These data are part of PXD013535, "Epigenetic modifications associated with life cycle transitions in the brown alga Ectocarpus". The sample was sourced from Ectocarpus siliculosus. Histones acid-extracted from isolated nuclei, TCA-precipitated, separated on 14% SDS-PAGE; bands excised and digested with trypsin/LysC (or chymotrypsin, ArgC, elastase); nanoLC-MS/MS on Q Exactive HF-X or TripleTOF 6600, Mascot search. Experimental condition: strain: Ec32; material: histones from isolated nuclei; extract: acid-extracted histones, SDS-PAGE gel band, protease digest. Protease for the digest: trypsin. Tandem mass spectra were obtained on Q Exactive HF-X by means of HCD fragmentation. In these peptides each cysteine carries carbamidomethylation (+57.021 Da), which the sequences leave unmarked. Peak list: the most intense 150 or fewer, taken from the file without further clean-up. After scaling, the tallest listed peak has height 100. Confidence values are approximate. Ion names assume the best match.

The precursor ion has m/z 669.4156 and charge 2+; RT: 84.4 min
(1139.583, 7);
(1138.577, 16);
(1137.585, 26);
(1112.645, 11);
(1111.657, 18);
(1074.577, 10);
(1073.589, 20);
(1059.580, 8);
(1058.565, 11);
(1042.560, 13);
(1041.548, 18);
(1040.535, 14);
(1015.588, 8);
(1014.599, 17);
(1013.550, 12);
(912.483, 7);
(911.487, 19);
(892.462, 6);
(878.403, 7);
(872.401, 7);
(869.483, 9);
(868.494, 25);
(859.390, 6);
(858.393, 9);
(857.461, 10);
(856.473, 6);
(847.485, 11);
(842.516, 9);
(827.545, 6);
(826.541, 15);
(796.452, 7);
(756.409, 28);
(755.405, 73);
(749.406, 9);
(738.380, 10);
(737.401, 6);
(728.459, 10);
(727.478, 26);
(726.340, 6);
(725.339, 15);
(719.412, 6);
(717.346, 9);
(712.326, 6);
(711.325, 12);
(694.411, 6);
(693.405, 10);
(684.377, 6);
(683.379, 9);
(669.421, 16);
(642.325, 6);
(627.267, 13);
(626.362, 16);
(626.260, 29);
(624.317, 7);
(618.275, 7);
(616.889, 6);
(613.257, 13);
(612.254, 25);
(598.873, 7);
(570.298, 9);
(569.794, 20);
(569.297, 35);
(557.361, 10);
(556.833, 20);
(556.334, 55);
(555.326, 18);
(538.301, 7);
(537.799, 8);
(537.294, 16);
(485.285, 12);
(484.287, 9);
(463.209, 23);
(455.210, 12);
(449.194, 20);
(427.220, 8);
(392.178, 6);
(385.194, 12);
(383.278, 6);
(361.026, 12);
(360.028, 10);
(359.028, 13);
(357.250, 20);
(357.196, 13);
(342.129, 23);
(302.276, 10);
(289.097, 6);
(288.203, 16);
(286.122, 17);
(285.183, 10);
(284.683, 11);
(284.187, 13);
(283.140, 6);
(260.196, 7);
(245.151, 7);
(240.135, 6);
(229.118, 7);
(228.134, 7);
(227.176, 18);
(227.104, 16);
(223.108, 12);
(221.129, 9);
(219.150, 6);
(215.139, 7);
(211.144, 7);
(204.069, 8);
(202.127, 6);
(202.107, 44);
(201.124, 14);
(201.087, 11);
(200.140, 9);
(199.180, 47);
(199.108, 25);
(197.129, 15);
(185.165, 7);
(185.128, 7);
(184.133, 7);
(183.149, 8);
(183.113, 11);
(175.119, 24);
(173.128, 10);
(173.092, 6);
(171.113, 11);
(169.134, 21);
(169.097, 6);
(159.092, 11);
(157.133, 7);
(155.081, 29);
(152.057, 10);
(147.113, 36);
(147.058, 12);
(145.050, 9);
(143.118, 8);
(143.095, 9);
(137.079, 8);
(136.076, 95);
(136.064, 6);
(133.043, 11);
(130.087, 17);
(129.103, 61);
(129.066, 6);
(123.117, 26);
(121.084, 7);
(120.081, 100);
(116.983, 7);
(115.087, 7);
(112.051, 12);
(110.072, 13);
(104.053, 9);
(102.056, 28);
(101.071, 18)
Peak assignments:
104.05 → imm M
129.10 → y1-H2O
130.09 → y1-NH3
147.11 → y1
199.18 → a2
227.18 → b2
260.20 → y2
357.25 → y3
556.33 → y11++
556.83 → y11++ iso1
557.36 → y5
669.42 → precursor++
727.48 → y7
826.54 → y8
827.55 → y8 iso1
868.49 → b9
1014.60 → y10
1111.66 → y11
Proposed peptide: ILPGMVGISLPLK, probability 0.99
PTMs: none; Backbone bonds with an ion: 9 of 12; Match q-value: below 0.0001; Protein: Uncharacterized protein (Esi_0198_0026, D8LHQ3); Species: Ectocarpus siliculosus; Measured neutral mass: 1336.817 Da; Order not shown by the fragments: G4-M5, G7-I8